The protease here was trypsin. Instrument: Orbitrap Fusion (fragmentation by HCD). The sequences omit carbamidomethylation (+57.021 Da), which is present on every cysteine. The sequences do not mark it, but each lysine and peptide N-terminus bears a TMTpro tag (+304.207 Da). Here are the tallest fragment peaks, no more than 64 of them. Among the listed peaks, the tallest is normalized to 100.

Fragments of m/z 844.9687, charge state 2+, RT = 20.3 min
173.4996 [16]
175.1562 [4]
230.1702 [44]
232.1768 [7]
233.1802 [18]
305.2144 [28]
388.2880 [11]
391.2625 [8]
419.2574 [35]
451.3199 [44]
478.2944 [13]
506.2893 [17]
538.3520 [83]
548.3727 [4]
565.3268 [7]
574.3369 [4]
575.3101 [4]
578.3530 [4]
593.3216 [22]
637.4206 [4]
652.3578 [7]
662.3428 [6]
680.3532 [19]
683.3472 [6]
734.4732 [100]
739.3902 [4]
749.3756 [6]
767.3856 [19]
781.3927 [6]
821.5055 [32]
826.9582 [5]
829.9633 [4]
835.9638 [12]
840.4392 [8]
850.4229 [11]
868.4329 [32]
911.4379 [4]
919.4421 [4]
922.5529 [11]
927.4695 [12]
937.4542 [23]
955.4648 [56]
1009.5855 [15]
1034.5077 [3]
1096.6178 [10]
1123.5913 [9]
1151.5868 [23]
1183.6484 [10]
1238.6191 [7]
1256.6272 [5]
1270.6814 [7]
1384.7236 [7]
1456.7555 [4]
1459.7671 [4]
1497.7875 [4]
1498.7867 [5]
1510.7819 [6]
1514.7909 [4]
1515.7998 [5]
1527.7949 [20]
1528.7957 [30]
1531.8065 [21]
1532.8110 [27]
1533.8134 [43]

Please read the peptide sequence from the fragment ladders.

Neutral mass 1687.923 Da (precursor m/z 844.9687, 2+).

Here is the y series, read from the C-terminus and starting from water plus a proton (19.018):
y1 451.3199: +432.3021 = K(+304.21)
y2 538.3520: +87.0321 = S
y3 637.4206: +99.0686 = V
y4 734.4732: +97.0526 = P
y5 821.5055: +87.0323 = S
y6 922.5529: +101.0474 = T
y7 1009.5855: +87.0326 = S
y8 1096.6178: +87.0323 = S
y9 1183.6484: +87.0306 = S
y10 1270.6814: +87.0330 = S
What remains between the final y ion and the whole peptide (MH+)? 418.25 = N with the terminal +304.21

Beginning at a proton (1.007), read the b ions from the N-terminus:
b1 419.2574: +418.2501 = N with the terminal +304.21
b2 506.2893: +87.0319 = S
b3 593.3216: +87.0323 = S
b4 680.3532: +87.0316 = S
b5 767.3856: +87.0324 = S
b6 868.4329: +101.0473 = T
b7 955.4648: +87.0319 = S
b9 1151.5868: +196.1220 = a gap (could be P + V, in either order)
b10 1238.6191: +87.0323 = S
From the final b ion to the whole peptide (MH+ minus water): 432.30 = K(+304.21)

The peptide comes out as NSSSSTSPVSK, calculated mass 1687.924 Da.

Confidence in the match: very high, 99%
Annotation: 305.2144 [cleaved tag] | 391.2625 [a(1)] | 419.2574 [b(1)] | 451.3199 [y(1)] | 478.2944 [a(2)] | 506.2893 [b(2)] | 538.3520 [y(2)] | 565.3268 [a(3)] | 575.3101 [b(3)-18] | 593.3216 [b(3)] | 637.4206 [y(3)] | 652.3578 [a(4)] | 662.3428 [b(4)-18] | 680.3532 [b(4)] | 734.4732 [y(4)] | 739.3902 [a(5)] | 749.3756 [b(5)-18] | 767.3856 [b(5)] | 821.5055 [y(5)] | 835.9638 [p-18^2] | 840.4392 [a(6)] | 850.4229 [b(6)-18] | 868.4329 [b(6)] | 922.5529 [y(6)] | 927.4695 [a(7)] | 937.4542 [b(7)-18] | 955.4648 [b(7)] | 1009.5855 [y(7)] | 1034.5077 [b(8)-18] | 1096.6178 [y(8)] | 1123.5913 [a(9)] | 1151.5868 [b(9)] | 1183.6484 [y(9)] | 1238.6191 [b(10)] | 1270.6814 [y(10)]